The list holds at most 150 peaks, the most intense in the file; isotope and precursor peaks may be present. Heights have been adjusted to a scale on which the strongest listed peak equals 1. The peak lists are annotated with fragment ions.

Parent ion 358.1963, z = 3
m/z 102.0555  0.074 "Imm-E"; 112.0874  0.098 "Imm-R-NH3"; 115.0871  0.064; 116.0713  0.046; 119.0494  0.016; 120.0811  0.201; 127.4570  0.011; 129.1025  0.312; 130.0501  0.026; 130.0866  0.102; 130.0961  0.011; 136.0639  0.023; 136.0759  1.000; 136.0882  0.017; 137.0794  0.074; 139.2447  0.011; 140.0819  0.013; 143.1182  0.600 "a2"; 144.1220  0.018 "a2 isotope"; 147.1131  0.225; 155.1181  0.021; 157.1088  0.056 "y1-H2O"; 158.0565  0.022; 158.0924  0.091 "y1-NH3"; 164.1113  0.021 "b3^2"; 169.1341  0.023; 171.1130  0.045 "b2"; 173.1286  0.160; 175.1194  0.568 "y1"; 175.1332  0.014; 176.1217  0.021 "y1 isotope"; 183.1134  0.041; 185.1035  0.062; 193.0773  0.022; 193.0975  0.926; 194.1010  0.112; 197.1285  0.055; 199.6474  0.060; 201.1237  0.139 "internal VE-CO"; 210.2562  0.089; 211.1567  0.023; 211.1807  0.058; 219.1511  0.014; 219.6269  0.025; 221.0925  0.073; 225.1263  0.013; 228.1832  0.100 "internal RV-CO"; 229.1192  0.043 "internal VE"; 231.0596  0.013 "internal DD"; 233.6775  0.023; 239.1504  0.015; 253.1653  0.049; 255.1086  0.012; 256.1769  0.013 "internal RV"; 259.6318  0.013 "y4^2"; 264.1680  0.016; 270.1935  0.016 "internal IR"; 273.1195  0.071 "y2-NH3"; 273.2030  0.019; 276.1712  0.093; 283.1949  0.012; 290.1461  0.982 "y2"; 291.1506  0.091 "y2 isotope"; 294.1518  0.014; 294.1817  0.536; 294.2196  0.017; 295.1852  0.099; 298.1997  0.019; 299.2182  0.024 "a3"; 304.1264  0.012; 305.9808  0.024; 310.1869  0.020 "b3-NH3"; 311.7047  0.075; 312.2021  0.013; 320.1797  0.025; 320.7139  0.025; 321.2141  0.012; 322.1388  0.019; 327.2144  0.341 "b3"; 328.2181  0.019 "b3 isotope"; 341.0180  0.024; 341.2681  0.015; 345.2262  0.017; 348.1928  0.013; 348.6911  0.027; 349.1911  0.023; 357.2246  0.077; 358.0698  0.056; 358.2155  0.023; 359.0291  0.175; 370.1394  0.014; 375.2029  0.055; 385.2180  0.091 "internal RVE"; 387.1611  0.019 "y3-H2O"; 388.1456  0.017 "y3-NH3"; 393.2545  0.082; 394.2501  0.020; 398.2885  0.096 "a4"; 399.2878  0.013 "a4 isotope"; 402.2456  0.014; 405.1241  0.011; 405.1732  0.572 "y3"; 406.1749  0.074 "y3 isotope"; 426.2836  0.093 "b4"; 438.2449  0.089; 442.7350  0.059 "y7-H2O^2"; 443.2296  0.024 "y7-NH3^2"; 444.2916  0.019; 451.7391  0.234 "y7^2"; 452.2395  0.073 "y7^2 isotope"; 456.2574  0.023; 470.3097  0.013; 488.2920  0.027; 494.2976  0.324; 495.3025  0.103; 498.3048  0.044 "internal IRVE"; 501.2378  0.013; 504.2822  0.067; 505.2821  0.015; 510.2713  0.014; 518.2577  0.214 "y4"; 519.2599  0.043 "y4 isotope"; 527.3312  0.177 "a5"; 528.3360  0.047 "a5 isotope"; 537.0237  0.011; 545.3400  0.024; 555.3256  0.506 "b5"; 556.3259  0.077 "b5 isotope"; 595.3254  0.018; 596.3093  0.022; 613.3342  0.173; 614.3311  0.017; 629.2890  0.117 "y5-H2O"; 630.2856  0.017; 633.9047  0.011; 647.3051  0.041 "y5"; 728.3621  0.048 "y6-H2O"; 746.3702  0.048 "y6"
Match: GIRVELDDR, 99%
PTMs: none | Formula: C44H77N15O16 | Calculated mass: 1071.5673 Da | Precursor error: -0.2 ppm | Matched intensity: 48% | Protein's organism: Clostridioides difficile | Residues the ladder does not order: G1-I2

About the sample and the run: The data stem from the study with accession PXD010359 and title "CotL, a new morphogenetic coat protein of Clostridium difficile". In terms of species, the sample is from Clostridioides difficile 630. The study characterises CotL, a spore coat protein of Clostridioides difficile needed for assembly of the spore coat and exosporium. Shotgun proteomics of purified spores was used to identify spore proteins. Only one run, from strain 630 spores, is deposited here. Sample details: strain: 630; material: spores; extract: total spore proteins, urea 8 M. Digestion of the proteins employed trypsin. The fragmentation method was HCD, and the measurements were made on Q Exactive HF.